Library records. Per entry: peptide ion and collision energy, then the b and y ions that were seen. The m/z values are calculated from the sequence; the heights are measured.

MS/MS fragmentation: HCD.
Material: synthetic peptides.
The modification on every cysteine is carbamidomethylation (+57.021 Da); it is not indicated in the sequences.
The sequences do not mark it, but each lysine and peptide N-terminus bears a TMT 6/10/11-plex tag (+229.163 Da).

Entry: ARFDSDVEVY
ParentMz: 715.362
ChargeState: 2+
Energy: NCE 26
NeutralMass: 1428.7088
productMz: [182.081, 281.150, 461.235, 510.769, 575.291, 624.825, 719.404, 921.463, 1020.531, 1149.574, 1248.642]
rel_int: [9, 10, 38, 8, 100, 76, 5, 9, 6, 25, 4]
annotation: ["y1", "y2", "b6^2", "b7^2", "b8^2", "b9^2", "b4", "b6", "b7", "b8", "b9"]

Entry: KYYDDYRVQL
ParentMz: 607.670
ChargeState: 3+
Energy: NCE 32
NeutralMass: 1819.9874
productMz: [132.102, 260.160, 294.218, 375.749, 457.281, 514.794, 572.308, 587.428, 653.840, 678.393, 793.420, 908.447, 1071.510, 1234.574]
rel_int: [1, 2, 7, 5, 5, 19, 100, 1, 4, 42, 8, 2, 2, 2]
annotation: ["y1", "y2", "b1^2", "b2^2", "b3^2", "b4^2", "b5^2", "b1", "b6^2", "y5", "y6", "y7", "y8", "y9"]

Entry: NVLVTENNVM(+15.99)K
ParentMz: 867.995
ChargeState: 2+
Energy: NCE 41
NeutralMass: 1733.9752
productMz: [344.213, 376.276, 443.282, 523.311, 556.366, 655.434, 756.482, 885.524, 999.567, 1113.610, 1212.679]
rel_int: [100, 27, 88, 3, 84, 39, 13, 9, 10, 8, 2]
annotation: ["b1", "y1", "b2", "y2", "b3", "b4", "b5", "b6", "b7", "b8", "b9"]

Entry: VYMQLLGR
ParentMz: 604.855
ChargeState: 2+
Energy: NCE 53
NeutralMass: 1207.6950
productMz: [175.119, 232.140, 329.239, 345.224, 359.207, 458.309, 492.302, 586.367, 623.342, 717.408, 751.401, 880.471]
rel_int: [78, 21, 99, 10, 1, 6, 100, 2, 35, 2, 16, 3]
annotation: ["y1", "y2", "b1", "y3", "y6^2", "y4", "b2", "y5", "b3", "y6", "b4", "y7"]

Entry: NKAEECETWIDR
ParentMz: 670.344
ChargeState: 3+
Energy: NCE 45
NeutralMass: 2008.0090
productMz: [175.119, 290.146, 344.213, 351.239, 386.758, 403.230, 451.279, 515.800, 589.309, 595.816, 660.337, 690.357, 701.471, 710.861, 819.400, 901.551, 979.430, 1030.593, 1108.473, 1190.624, 1237.515, 1308.552, 1420.714]
rel_int: [100, 9, 19, 10, 8, 7, 20, 19, 10, 15, 19, 14, 3, 5, 5, 3, 7, 3, 6, 1, 4, 4, 1]
annotation: ["y1", "y2", "b1", "b2^2", "b3^2", "y3", "b4^2", "b5^2", "y4", "b6^2", "b7^2", "y5", "b2", "b8^2", "y6", "b4", "y7", "b5", "y8", "b6", "y9", "y10", "b8"]

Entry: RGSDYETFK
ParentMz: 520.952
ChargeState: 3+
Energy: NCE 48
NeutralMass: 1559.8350
productMz: [193.639, 222.150, 265.666, 323.180, 376.276, 386.271, 404.711, 443.293, 469.232, 523.344, 530.325, 624.392, 645.352, 753.434, 808.415, 916.498, 937.458]
rel_int: [6, 6, 6, 100, 47, 5, 4, 1, 7, 23, 4, 11, 20, 2, 2, 1, 3]
annotation: ["b1^2", "b2^2", "b3^2", "b4^2", "y1", "b1", "b5^2", "b2", "b6^2", "y2", "b3", "y3", "b4", "y4", "b5", "y5", "b6"]

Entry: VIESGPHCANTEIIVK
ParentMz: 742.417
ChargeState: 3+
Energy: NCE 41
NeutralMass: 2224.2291
productMz: [329.239, 376.276, 442.323, 475.269, 475.344, 555.284, 571.365, 588.428, 590.803, 647.824, 658.397, 701.512, 715.419, 762.869, 812.472, 830.555, 931.603, 949.530, 1045.646, 1116.683, 1276.713]
rel_int: [25, 57, 21, 32, 41, 19, 26, 31, 8, 8, 21, 14, 100, 3, 8, 6, 6, 7, 3, 3, 1]
annotation: ["b1", "y1", "b2", "b7^2", "y2", "b8^2", "b3", "y3", "b9^2", "b10^2", "b4", "y4", "b5", "b12^2", "b6", "y5", "y6", "b7", "y7", "y8", "y9"]

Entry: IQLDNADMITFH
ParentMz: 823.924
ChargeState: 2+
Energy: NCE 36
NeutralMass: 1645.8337
productMz: [156.077, 303.145, 343.254, 404.193, 471.313, 517.277, 584.397, 648.317, 699.424, 813.467, 884.504, 999.531, 1130.571, 1243.655, 1344.703]
rel_int: [100, 27, 15, 14, 20, 3, 14, 2, 26, 13, 8, 69, 34, 9, 5]
annotation: ["y1", "y2", "b1", "y3", "b2", "y4", "b3", "y5", "b4", "b5", "b6", "b7", "b8", "b9", "b10"]

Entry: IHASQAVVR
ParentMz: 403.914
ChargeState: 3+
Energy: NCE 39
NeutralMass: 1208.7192
productMz: [175.119, 240.660, 274.187, 276.179, 319.695, 343.254, 373.256, 383.724, 434.243, 444.293, 480.313, 551.350, 572.352, 638.382, 659.383, 730.421]
rel_int: [77, 78, 14, 13, 12, 100, 20, 4, 6, 38, 60, 10, 14, 6, 19, 7]
annotation: ["y1", "b2^2", "y2", "b3^2", "b4^2", "b1", "y3", "b5^2", "y8^2", "y4", "b2", "b3", "y5", "b4", "y6", "y7"]

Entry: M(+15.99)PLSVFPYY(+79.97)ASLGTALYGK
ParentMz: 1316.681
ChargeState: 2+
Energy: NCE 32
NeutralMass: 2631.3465
productMz: [376.276, 377.206, 433.297, 587.342, 596.361, 674.374, 709.445, 773.443, 780.482, 881.529, 920.511, 938.551, 1051.635, 1128.581, 1138.667, 1209.704, 1712.850, 1859.918]
rel_int: [33, 100, 62, 17, 63, 40, 96, 49, 34, 16, 67, 52, 17, 14, 27, 21, 61, 21]
annotation: ["y1", "b1", "y2", "b3", "y3", "b4", "y4", "b5", "y5", "y6", "b6", "y7", "y8", "y18^2", "y9", "y10", "y13", "y14"]